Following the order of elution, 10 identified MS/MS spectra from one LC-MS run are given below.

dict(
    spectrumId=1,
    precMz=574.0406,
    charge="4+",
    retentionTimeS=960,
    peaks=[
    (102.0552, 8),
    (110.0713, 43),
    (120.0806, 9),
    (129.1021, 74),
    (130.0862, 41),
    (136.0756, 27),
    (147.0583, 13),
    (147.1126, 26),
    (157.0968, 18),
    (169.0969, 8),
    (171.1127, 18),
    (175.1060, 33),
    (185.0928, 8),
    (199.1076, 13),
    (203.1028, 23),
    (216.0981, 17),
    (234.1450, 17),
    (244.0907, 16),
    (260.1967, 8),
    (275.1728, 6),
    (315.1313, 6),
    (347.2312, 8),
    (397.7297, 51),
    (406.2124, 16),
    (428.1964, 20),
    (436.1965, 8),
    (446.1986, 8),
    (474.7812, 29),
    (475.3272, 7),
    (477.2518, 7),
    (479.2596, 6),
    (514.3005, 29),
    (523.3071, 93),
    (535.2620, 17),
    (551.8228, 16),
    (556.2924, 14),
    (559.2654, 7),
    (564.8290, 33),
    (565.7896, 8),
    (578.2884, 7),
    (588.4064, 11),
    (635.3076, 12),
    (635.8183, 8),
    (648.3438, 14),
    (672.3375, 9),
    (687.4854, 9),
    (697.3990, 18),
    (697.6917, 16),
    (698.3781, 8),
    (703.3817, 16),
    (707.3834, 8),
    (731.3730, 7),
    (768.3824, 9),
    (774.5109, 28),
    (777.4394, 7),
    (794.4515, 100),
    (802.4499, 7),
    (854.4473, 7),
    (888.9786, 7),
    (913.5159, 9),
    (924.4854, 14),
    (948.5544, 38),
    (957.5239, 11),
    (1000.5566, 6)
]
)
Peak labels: immonium E 102.06, immonium H 110.07, immonium F 120.08, y1-H2O 129.10, y1-NH3 130.09, immonium Y 136.08, y1 147.11, a2 175.11, b2-H2O 185.09, b2 203.10, y2 260.20, int. NEA 315.13, y7^2 397.73, int. PSNH 436.20, y8^2 479.26, int. PSNHV 535.26, y10-H2O^2 556.29, int. PSNHVL 648.34, y6 697.40, y18^3 697.69, y19^3 731.37, y7 794.45, y16^2 924.49, y8 957.52
Candidate sequences:
  TTNEAEFKKDATYPSNHVLK	90%
Monoisotopic mass: 2292.1386 Da
Backbone bonds with an ion: 8 of 19
From protein: P-type Ca(2+) transporter (Amuc_0218, B2UMB2)
Residues whose order the peaks leave open: N3-E4, A5-T12, S15-V18

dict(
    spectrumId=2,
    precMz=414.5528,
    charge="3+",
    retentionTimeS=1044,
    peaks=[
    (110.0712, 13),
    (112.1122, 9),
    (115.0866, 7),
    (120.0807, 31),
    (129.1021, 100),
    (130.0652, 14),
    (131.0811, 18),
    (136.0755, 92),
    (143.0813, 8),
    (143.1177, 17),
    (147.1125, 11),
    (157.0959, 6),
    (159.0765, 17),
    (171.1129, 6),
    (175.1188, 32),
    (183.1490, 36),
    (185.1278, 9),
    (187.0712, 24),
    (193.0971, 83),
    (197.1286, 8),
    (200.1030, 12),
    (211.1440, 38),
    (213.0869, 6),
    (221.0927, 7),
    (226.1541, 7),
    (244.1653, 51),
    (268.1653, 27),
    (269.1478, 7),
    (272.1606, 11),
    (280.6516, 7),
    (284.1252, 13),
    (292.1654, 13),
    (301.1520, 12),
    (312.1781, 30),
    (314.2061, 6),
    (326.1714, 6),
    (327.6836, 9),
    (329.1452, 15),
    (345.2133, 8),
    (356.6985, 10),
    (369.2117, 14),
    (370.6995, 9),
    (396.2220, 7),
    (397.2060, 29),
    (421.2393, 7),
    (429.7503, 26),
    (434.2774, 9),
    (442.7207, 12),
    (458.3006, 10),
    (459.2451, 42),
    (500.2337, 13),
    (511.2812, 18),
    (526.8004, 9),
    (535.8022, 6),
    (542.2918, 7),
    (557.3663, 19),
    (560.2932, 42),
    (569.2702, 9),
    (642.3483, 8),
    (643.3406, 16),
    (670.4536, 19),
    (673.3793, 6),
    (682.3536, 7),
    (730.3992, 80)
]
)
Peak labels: immonium H 110.07, immonium F 120.08, immonium Y 136.08, int. GI-CO 143.12, int. GI 171.11, y1 175.12, a2 193.10, b2 221.09, int. GIT 272.16, y4^2 280.65, int. YK 292.17, y2 312.18, y6-H2O^2 356.70, y7-NH3^2 421.24, y7^2 429.75, y3 459.25, y8^2 511.28, y4 560.29, b5 569.27, y5 673.38, b6 682.35, y6 730.40
Candidate sequences:
  GYYKGITFHR	99%
Monoisotopic mass: 1240.6353 Da
Backbone bonds with an ion: 8 of 9
From protein: Peptidyl-prolyl cis-trans isomerase (Amuc_0949, B2UQP6)
Residues whose order the peaks leave open: G1-Y2

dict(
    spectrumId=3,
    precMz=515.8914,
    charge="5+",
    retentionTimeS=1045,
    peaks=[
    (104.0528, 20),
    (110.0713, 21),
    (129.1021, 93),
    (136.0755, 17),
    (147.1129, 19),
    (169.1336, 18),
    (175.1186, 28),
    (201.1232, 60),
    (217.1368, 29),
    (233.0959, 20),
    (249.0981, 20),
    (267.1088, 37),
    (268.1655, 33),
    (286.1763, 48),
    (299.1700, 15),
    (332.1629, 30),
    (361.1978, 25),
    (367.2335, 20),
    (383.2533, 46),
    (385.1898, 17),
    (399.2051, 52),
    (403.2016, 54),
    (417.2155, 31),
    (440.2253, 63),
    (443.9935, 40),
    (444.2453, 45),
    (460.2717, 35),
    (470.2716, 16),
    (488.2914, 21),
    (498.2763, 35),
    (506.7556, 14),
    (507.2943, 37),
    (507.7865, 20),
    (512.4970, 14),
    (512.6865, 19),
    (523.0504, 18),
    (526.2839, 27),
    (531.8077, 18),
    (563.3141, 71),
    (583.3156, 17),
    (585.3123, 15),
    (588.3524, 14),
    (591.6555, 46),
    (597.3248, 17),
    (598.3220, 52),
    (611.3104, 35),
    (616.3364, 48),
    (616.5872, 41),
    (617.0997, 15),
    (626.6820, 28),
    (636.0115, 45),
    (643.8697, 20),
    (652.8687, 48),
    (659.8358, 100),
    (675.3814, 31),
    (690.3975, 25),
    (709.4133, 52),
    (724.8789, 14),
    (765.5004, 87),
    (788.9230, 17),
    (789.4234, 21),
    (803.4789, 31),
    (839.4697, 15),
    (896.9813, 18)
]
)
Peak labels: immonium H 110.07, immonium Y 136.08, y1 175.12, y4^2 299.17, y2 361.20, y3 460.27, y13^3 526.28, y9^2 585.31, y15^3 591.66, y4 597.32, b16^3 626.68, b5 675.38, y12^2 724.88, y13^2 788.92, y13^2 13C 789.42, b6 803.48
Candidate sequences:
  IYRLEKPVKAAHDKDLTHVWR	99%
Monoisotopic mass: 2574.4183 Da
Backbone bonds with an ion: 10 of 20
From protein: Glycoside hydrolase family 57 (Amuc_1868, B2UN71)
Residues whose order the peaks leave open: I1-E5, P7-V8, A10-H12, D13-L16

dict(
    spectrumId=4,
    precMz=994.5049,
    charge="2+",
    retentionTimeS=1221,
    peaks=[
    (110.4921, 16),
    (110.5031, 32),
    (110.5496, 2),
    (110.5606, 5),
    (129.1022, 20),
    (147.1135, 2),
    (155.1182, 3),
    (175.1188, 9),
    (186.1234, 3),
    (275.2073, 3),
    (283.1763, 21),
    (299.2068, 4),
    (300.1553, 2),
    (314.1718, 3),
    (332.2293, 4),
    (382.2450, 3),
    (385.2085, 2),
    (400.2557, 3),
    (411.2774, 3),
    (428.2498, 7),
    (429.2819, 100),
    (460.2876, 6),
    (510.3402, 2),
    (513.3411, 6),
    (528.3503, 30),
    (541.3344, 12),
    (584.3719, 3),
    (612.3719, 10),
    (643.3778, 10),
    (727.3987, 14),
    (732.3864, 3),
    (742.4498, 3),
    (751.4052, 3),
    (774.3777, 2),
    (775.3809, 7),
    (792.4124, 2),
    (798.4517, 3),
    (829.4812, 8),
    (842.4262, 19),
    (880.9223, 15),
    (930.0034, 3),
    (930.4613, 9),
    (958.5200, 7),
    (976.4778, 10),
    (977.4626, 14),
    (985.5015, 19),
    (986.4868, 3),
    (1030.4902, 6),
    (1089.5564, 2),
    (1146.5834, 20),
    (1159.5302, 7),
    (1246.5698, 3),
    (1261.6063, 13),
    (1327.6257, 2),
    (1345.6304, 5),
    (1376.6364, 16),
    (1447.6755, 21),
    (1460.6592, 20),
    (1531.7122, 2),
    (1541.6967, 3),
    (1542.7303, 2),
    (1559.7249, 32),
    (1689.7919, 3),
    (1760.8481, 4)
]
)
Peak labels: y1-H2O 129.10, y1 147.11, int. GK 186.12, y2 275.21, int. PGK 283.18, b3 299.21, int. VAE 300.16, int. AEL 314.17, y3 332.23, int. VPGK 382.25, int. AELA 385.21, a4 400.26, b4 428.25, y4 429.28, a5 513.34, y5 528.35, b5 541.33, b6 612.37, y6 643.38, b7 727.40, y7 742.45, y8 829.48, b8 842.43, y17^2 880.92, y18^2 930.46, y9 958.52, parent-H2O^2 985.50, b10 1030.49, y10 1089.56, y11 1146.58, b11 1159.53, b12 1246.57, y12 1261.61, b13-H2O 1327.63, b13 1345.63, y13 1376.64, y14 1447.68, b14 1460.66, b15 1559.72, y16 1689.79, y17 1760.85
Candidate sequences:
  KVAELADDGMESVDVPGKK	99%
Monoisotopic mass: 1986.9932 Da
Backbone bonds with an ion: 18 of 18
From protein: Transcription termination factor Rho (rho, B2UQ10)
Residues whose order the peaks leave open: none

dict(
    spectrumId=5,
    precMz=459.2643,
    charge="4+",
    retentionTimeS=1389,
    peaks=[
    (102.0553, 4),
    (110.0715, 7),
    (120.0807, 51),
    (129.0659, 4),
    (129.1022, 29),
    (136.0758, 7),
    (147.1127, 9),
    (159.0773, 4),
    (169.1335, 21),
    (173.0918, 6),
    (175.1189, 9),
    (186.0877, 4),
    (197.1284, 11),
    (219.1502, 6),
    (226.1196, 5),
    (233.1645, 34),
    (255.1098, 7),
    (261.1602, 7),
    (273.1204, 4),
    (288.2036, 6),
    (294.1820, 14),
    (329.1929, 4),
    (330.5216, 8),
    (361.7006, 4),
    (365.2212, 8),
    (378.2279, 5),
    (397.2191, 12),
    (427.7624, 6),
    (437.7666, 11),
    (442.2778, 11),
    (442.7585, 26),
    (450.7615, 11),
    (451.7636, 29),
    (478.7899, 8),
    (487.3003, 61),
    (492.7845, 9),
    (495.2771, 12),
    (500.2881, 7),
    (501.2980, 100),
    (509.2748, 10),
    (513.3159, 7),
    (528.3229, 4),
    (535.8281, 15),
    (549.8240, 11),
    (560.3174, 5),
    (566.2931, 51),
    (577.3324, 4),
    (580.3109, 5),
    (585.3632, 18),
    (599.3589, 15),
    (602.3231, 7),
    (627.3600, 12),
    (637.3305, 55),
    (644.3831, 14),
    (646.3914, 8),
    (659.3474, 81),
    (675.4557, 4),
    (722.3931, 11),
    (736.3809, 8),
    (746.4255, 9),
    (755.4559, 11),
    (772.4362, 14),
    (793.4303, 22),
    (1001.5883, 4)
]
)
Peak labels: immonium F 120.08, int. AG 129.07, y1-H2O 129.10, y1 147.11, int. SA 159.08, int. VP-CO 169.13, int. AT 173.09, int. AN 186.09, int. VP 197.13, int. AGGS 273.12, y2 294.18, b3 329.19, y3 365.22, b7^2 378.23, b4 442.28, b8-H2O^2 442.76, b8^2 451.76, b9-NH3^2 492.78, b9^2 501.30, y5 509.27, b5 513.32, b10^2 549.82, y6 566.29, b11^2 599.36, b6 627.36, y7 637.33, b7 755.46, b9 1001.59
Candidate sequences:
  RATIANKFVPVAGGSAFK	99%
Monoisotopic mass: 1833.0261 Da
Backbone bonds with an ion: 14 of 17
From protein: Elongation factor G (fusA, B2UMU2)
Residues whose order the peaks leave open: R1-T3, G14-S15

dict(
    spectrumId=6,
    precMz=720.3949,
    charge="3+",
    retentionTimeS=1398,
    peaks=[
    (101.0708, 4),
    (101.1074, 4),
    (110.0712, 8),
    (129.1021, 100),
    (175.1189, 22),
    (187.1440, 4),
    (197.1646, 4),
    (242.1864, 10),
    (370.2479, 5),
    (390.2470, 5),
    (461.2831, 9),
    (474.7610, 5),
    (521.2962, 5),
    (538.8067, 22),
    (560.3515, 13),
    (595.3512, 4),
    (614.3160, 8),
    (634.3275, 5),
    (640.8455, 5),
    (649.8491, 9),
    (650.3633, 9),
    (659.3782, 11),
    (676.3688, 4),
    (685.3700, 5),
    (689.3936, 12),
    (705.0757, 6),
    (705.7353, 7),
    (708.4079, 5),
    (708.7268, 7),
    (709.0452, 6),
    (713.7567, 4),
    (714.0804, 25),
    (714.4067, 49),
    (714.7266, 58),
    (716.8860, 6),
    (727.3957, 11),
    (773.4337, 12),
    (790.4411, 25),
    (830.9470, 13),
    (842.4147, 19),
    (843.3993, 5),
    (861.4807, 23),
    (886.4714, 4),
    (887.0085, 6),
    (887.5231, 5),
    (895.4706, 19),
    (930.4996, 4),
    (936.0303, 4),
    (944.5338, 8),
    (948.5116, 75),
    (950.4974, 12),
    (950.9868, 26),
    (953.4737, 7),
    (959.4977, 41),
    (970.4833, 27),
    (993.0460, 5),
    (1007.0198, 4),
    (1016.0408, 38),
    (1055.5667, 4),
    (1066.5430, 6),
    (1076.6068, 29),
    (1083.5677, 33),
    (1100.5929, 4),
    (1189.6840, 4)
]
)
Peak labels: immonium Q 101.07, a1 101.11, y1 175.12, b2 242.19, b3 370.25, y3 390.25, y4 461.28, y9^2 474.76, y10^2 538.81, y5 560.35, y11^2 595.35, b5 614.32, b11-H2O^2 640.85, b11^2 649.85, y12^2 659.38, b12-H2O^2 676.37, b12^2 685.37, y6 689.39, y13^2 716.89, b6 727.40, y14^2 773.43, y7 790.44, y15^2 830.95, y8 861.48, y16-H2O^2 886.47, y16^2 895.47, y9-H2O 930.50, y9 948.51, y17-H2O^2 950.50, y17-NH3^2 950.99, y17^2 959.50, b8 970.48, y18^2 1016.04, a9 1055.57, b9-NH3 1066.54, y10 1076.61, b9 1083.57, y11 1189.68
Candidate sequences:
  KLQEDIDQIKSATEVASKR	99%
Monoisotopic mass: 2158.1594 Da
Backbone bonds with an ion: 17 of 18
From protein: Uncharacterized protein (Amuc_1230, B2URH0)
Residues whose order the peaks leave open: S17-K18

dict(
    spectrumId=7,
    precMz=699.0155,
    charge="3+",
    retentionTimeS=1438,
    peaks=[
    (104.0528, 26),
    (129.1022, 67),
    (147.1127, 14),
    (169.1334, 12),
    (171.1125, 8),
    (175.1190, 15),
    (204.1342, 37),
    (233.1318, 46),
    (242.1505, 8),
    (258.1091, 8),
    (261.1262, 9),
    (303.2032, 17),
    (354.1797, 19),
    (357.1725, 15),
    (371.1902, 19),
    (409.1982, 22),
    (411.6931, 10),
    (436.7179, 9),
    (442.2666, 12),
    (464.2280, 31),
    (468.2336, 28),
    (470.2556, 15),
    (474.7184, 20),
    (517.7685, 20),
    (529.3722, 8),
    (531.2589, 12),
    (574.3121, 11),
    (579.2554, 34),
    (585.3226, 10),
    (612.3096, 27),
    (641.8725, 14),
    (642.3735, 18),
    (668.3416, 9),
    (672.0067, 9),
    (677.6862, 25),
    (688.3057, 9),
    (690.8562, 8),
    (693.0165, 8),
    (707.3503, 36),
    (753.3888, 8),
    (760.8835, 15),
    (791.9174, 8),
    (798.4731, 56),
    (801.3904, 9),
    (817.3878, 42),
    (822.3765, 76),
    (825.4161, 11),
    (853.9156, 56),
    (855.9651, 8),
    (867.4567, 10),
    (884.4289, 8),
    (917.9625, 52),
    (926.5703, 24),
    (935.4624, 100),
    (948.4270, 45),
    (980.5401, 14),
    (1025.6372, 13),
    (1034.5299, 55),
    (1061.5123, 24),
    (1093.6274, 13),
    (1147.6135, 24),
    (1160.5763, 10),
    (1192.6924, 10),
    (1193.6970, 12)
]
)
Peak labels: immonium M 104.05, y1 175.12, a2 233.13, b2 261.13, y6^2 354.18, b8^2 409.20, y7^2 411.69, y4 464.23, y8^2 468.23, b9^2 474.72, y9^2 517.77, b10^2 531.26, y10^2 574.31, y5 579.26, y17^3 612.31, y12^2 668.34, parent-CH4SO^3 677.69, parent-H2O^3 693.02, y6 707.35, b8-CH4SO 753.39, y14^2 760.88, b8 817.39, y7 822.38, y16^2 853.92, b9-CH4SO 884.43, y17^2 917.96, y8 935.46, b9 948.43, y9 1034.53, b10 1061.51, y10 1147.61, b11 1160.58
Candidate sequences:
  M[Oxidation]IKGEGQGMLVLDKDMSAR	99%
Monoisotopic mass: 2094.0272 Da
Backbone bonds with an ion: 13 of 18
From protein: Ferritin (Amuc_1703, B2UM77)
Residues whose order the peaks leave open: M1-I2, G4-E5, G6-Q7, M16-A18
Likely co-fragmented peptide: IGAEVKPGDILVGK/2 at m/z 698.41, with y1 147.11, b2 171.11, y2 204.13, b3 242.15, y3 303.20, b4 371.19, y5 529.37, y8 798.47, b9 867.46, y9 926.57, b10 980.54, y10 1025.64, b11 1093.63, b12 1192.69

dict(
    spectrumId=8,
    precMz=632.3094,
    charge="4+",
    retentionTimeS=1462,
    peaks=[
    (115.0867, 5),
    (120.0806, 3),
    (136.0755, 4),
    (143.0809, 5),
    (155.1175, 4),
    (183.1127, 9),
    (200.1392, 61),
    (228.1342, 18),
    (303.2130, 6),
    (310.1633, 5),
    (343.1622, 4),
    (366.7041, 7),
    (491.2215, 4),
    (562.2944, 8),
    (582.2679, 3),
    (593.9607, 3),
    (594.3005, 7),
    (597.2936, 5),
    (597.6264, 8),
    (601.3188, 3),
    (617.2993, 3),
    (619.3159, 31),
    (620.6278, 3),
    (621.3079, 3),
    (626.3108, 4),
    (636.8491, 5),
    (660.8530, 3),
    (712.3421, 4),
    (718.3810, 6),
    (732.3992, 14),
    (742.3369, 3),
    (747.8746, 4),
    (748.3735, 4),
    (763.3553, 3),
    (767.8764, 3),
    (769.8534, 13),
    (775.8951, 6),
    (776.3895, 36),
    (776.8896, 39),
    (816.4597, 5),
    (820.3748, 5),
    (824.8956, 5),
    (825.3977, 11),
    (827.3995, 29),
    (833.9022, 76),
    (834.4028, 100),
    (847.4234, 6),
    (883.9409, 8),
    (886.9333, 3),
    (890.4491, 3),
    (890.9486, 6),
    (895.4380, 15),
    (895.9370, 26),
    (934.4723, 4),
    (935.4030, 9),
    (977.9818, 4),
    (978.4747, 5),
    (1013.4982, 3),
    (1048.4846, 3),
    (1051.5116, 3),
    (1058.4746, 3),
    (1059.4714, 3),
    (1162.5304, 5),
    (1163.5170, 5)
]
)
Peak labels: a2 115.09, immonium Y 136.08, b2 143.08, y11^2 636.85, y12^2 718.38, b8-H2O 742.34, y13^2 775.90, y7 816.46, y14^2 827.40, y15^2 883.94, y16^2 934.47, y17^2 977.98, y17^2 13C 978.47, y18^2 1013.50
Candidate sequences:
  AATEQASTICDYAQEKGEVIRDK	90%
Monoisotopic mass: 2525.2068 Da
Backbone bonds with an ion: 10 of 22
From protein: DUF883 domain-containing protein (Amuc_0162, B2ULW2)
Residues whose order the peaks leave open: T3-Q5, A13-K16, G17-K23

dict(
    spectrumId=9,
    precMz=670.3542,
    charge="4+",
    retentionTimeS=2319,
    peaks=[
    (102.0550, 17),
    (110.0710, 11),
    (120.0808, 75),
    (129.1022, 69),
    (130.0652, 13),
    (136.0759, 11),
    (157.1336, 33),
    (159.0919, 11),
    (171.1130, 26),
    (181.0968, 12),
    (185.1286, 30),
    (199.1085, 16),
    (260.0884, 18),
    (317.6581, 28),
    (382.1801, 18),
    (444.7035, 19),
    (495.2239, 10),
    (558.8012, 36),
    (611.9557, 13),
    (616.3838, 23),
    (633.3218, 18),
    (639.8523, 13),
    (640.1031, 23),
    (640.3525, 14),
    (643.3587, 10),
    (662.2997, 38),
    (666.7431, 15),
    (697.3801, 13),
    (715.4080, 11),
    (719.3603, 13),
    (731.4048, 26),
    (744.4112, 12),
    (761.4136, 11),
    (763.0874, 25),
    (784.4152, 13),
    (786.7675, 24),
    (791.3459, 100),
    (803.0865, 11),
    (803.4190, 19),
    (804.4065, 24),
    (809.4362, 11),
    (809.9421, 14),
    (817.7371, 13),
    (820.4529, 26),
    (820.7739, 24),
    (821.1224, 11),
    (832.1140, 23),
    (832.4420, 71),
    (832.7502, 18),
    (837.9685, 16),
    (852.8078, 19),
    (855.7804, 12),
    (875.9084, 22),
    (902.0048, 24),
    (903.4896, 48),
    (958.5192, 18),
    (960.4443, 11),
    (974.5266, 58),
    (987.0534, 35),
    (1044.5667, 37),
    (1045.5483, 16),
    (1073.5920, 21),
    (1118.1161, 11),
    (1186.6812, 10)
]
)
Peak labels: immonium E 102.06, immonium F 120.08, y1-H2O 129.10, a2 157.13, b2 185.13, int. SGD 260.09, y6 633.32, y7 761.41, y22^3 803.09, y22^3 13C 803.42, y15^2 837.97, y24^3 855.78, y16^2 902.00, y18^2 987.05, y19^2 1044.57, y20^2 1118.12
Candidate sequences:
  IASGDFDGLQTELRSTLLKAGEQTK	90%
Monoisotopic mass: 2677.3923 Da
Backbone bonds with an ion: 10 of 24
From protein: Tetratricopeptide TPR_2 repeat protein (Amuc_0025, B2UL83)
Residues whose order the peaks leave open: G4-D5, G8-L9, T11-L18, A20-K25

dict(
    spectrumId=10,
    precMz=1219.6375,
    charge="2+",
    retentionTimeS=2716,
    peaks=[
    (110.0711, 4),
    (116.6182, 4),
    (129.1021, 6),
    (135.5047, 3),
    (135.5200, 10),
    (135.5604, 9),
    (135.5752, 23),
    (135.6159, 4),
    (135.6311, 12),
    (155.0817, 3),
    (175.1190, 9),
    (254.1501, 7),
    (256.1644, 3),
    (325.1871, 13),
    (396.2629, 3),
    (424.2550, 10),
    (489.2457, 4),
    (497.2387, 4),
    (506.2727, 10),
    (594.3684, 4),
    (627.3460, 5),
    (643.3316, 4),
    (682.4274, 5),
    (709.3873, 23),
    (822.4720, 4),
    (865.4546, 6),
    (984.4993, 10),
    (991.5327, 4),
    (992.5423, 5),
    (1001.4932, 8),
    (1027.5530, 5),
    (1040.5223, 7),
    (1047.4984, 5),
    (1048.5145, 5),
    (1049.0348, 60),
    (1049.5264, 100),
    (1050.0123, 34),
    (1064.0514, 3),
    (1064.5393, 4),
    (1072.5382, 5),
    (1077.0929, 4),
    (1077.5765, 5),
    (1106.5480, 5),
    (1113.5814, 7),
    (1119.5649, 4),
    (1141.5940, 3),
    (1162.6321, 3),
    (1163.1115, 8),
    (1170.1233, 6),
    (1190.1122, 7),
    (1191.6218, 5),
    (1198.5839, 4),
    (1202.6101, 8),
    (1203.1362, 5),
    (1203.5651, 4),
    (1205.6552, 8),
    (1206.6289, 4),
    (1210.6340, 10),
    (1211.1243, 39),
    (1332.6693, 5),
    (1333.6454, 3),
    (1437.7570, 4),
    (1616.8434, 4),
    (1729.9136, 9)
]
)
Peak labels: immonium H 110.07, y1 175.12, y4-NH3 489.25, y4 506.27, b5 627.35, y5 643.33, y16^2 984.50, y8 1001.49, y17-NH3^2 1040.52, y17^2 1049.03, b18-H2O^2 1050.01, y9 1072.54, b9 1106.55, b10-NH3 1202.61, parent-H2O^2 1210.63, parent-NH3^2 1211.12, y11 1332.67, b12 1437.76
Candidate sequences:
  LLDERNFAFLFAPNFHPSFR	90%
Monoisotopic mass: 2437.2331 Da
Backbone bonds with an ion: 9 of 19
From protein: Anthranilate phosphoribosyltransferase (trpD, B2ULG6)
Residues whose order the peaks leave open: L1-D3, N6-F9, L10-F11, P13-F15, P17-F19

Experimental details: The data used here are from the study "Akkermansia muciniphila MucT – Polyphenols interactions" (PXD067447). This one is from Akkermansia muciniphila ATCC BAA-835. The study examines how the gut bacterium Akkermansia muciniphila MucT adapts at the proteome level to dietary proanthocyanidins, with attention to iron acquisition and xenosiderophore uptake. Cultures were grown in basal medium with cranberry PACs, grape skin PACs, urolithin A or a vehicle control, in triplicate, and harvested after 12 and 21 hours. Conditions of this sample: strain: MucT (ATCC BAA-835); material: cells; medium: basal medium; treatment: vehicle control; time: 21 h. The proteins underwent trypsin digestion. MS instrument: Orbitrap Exploris 480 | fragmentation: HCD.